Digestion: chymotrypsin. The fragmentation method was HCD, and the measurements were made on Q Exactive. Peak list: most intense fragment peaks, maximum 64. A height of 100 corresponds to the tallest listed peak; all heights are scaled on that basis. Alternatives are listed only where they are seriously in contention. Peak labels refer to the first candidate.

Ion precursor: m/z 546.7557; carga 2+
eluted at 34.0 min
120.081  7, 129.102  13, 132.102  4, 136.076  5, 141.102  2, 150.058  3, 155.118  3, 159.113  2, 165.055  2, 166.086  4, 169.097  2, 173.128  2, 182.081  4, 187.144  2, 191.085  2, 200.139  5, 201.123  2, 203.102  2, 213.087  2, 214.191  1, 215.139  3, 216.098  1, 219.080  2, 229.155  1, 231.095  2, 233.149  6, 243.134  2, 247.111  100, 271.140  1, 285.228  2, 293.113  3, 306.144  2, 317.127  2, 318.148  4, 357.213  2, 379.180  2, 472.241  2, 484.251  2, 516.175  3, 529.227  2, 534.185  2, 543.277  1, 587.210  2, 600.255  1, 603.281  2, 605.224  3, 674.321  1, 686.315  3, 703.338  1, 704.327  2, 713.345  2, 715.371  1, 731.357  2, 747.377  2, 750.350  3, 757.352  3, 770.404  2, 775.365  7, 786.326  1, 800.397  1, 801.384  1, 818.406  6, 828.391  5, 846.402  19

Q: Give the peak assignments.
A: 150.058 -> y1; 247.111 -> y2; 318.148 -> y3; 357.213 -> b3; 472.241 -> b4; 603.281 -> b5; 704.327 -> b6; 775.365 -> b7; 846.402 -> b8; 686.315 -> b6-H2O; 757.352 -> b7-H2O; 379.180 -> b7-H2O^2; 828.391 -> b8-H2O; 214.191 -> a2; 818.406 -> a8; 141.102 -> AP-CO internal; 169.097 -> AP internal

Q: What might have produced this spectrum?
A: KIDDMTAAPM
Assignment confidence: secure

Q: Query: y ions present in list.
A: y1, y2 and y3.

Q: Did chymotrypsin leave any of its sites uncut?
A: The peptide contains none.

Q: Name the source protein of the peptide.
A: Replication protein A 32 kDa subunit (RPA2, P15927), residues 93 to 102.